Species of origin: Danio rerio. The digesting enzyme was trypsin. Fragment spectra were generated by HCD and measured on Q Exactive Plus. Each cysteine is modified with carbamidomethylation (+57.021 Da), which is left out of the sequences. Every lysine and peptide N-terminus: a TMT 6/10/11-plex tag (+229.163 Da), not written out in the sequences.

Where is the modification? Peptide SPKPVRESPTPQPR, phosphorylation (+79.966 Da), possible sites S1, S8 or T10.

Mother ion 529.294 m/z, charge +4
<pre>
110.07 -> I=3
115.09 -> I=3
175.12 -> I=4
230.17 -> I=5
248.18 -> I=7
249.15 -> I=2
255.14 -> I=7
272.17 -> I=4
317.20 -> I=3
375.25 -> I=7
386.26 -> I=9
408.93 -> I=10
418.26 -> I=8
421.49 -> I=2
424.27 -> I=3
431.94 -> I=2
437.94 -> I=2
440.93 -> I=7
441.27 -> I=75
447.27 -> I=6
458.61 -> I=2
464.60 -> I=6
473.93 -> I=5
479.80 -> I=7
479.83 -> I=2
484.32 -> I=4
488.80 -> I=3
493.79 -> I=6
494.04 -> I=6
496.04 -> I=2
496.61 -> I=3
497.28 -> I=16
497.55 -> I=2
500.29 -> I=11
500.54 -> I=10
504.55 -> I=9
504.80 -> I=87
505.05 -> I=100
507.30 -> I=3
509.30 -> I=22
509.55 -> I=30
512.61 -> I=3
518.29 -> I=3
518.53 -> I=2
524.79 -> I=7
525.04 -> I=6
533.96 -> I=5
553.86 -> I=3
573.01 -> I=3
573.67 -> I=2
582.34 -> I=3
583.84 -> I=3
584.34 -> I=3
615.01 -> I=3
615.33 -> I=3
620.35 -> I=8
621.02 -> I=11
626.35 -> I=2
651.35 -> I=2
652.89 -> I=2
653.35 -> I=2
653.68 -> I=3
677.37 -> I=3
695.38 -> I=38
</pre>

The site turns out to be S8: SPKPVRES(ph)PTPQPR. Modification at S8 explains b8^3 at 473.93 and y6 at 695.38; modification at T10 does not. Supporting ion data: b6^3 at 375.25, b3^2 at 386.26 and b7^3 at 418.26. Fit: S8, not S1.

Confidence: 98%
Assigned peaks:
mz,ion
175.12,y1
272.17,y2
497.28,y4
249.15,y4^2
695.38,y6
317.20,b1
386.26,b3^2
484.32,b5^2
375.25,b6^3
418.26,b7^3
473.93,b8^3
255.14,y2-NH3
677.37,y6-H2O
553.86,b6-NH3^2
504.80,precursor-H3PO4^4
524.79,precursor-H2O^4
525.04,precursor-NH3^4
230.17,whole tag
505.05,precursor-H3PO4^4 isotope